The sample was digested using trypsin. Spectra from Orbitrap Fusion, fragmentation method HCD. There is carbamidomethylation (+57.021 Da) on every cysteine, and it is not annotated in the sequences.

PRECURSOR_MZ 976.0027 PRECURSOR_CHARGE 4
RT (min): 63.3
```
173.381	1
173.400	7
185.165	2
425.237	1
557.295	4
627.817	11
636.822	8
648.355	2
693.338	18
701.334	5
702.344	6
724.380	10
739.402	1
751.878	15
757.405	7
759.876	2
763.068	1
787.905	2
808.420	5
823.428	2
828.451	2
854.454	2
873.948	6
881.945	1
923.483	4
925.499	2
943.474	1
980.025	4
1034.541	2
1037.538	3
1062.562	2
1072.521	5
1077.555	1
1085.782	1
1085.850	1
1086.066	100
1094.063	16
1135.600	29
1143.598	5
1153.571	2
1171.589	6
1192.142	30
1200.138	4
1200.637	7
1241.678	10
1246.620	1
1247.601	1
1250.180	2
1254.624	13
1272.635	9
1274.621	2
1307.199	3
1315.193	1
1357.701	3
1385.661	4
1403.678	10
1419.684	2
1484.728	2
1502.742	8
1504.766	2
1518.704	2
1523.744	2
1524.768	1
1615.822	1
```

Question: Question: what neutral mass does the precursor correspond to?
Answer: Neutral mass: 3899.982 Da; formula: (m/z − 1.00728) × 4.

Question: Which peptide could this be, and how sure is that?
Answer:
1. TGIN[Deamidated]GLSIADEVTMVIVP[Oxidation]DLVTAATRPDGTIDLAMWK	0.95

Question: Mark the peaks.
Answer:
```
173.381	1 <?>
173.400	7 <?>
185.165	2 <?>
425.237	1 <?>
557.295	4 <b6>
627.817	11 <?>
636.822	8 <?>
648.355	2 <y5>
693.338	18 <?>
701.334	5 <?>
702.344	6 <?>
724.380	10 <?>
739.402	1 <b8-H2O>
751.878	15 <?>
757.405	7 <b8>
759.876	2 <?>
763.068	1 <?>
787.905	2 <y14++>
808.420	5 <?>
823.428	2 <y15++>
828.451	2 <b9>
854.454	2 <?>
873.948	6 <y16++>
881.945	1 <?>
923.483	4 <y17++>
925.499	2 <?>
943.474	1 <b10>
980.025	4 <y18++>
1034.541	2 <y9>
1037.538	3 <y19++>
1062.562	2 <?>
1072.521	5 <b11>
1077.555	1 <?>
1085.782	1 <?>
1085.850	1 <?>
1086.066	100 <?>
1094.063	16 <y20++>
1135.600	29 <?>
1143.598	5 <y21++>
1153.571	2 <b12-H2O>
1171.589	6 <b12>
1192.142	30 <?>
1200.138	4 <y22++>
1200.637	7 <y22++ iso1>
1241.678	10 <?>
1246.620	1 <y11>
1247.601	1 <?>
1250.180	2 <?>
1254.624	13 <b13-H2O>
1272.635	9 <b13>
1274.621	2 <?>
1307.199	3 <?>
1315.193	1 <y24++>
1357.701	3 <?>
1385.661	4 <b14-H2O>
1403.678	10 <b14>
1419.684	2 <?>
1484.728	2 <b15-H2O>
1502.742	8 <b15>
1504.766	2 <b30-NH3++>
1518.704	2 <?>
1523.744	2 <?>
1524.768	1 <?>
1615.822	1 <b16>
```

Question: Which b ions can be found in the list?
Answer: b6, b8, b9, b10, b11, b12, b13, b14, b15 and b16.